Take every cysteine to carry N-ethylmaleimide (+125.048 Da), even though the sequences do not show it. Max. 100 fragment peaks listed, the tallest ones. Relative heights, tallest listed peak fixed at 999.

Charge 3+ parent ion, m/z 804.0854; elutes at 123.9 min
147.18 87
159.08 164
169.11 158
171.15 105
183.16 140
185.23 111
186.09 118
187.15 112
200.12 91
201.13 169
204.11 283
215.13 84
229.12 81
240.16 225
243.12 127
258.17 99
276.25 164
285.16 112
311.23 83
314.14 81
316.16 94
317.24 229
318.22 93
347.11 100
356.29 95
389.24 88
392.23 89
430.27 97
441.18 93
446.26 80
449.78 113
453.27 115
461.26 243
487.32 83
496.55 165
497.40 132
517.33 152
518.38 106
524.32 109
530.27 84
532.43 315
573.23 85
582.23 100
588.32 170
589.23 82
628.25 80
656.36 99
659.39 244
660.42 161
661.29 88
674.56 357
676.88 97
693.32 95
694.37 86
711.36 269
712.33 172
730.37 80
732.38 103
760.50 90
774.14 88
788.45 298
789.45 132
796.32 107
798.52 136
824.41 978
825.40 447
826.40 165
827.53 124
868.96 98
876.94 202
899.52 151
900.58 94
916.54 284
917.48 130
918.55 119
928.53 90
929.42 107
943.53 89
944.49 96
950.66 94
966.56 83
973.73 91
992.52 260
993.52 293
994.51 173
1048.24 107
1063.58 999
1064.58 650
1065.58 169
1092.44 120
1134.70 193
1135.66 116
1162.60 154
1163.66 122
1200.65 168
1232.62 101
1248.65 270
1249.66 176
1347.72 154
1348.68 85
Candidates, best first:
1. [+42.0106]-HLVM[+15.9949]GDIPAAVNAFQEAASLLGK: 0.80
Observed mass: 2409.234 Da
Assignments: 147.18 = y(1) or b(2)^2, 186.09 = y(2)-H2O, 204.11 = y(2), 317.24 = y(3), 356.29 = b(6)^2, 392.23 = b(3), 430.27 = y(4), 461.26 = b(8)^2, 517.33 = y(5), 532.43 = b(10)^2 or y(10)^2, 588.32 = y(6), 589.23 = y(6) iso1, 659.39 = y(7), 674.56 = y(13)^2 or b(13)^2, 693.32 = b(6)-H2O, 711.36 = b(6), 788.45 = y(8), 789.45 = y(8) iso1, 824.41 = b(7), 825.40 = b(7) iso1, 916.54 = y(9), 917.48 = y(9) iso1, 992.52 = b(9), 1063.58 = y(10) or b(10), 1134.70 = y(11), 1135.66 = y(11) iso1, 1162.60 = b(11), 1163.66 = b(11) iso1, 1248.65 = y(12), 1249.66 = y(12) iso1, 1347.72 = y(13) or b(13)

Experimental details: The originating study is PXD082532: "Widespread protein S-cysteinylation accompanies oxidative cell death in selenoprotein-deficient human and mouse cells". Species listed for the study: Homo sapiens and Mus musculus. The study asks whether disrupting selenocysteine metabolism upstream of GPX4 drives oxidative cell death, measuring protein S-cysteinylation. PSTK-knockout human HT-1080 cells and Txnrd1-knockout mouse Pfa1 cells were treated with or without buthionine sulfoximine to deplete glutathione, in the presence of liproxstatin-1, and cysteinylated, NEM-capped and unmodified cysteines were quantified in the same run. Experimental condition: extract: in-gel tryptic digest. The peptides come from proteins digested with trypsin. Spectra from Orbitrap Fusion Lumos, fragmentation method HCD. Fragment masses are of low resolution, good to about 0.5 m/z.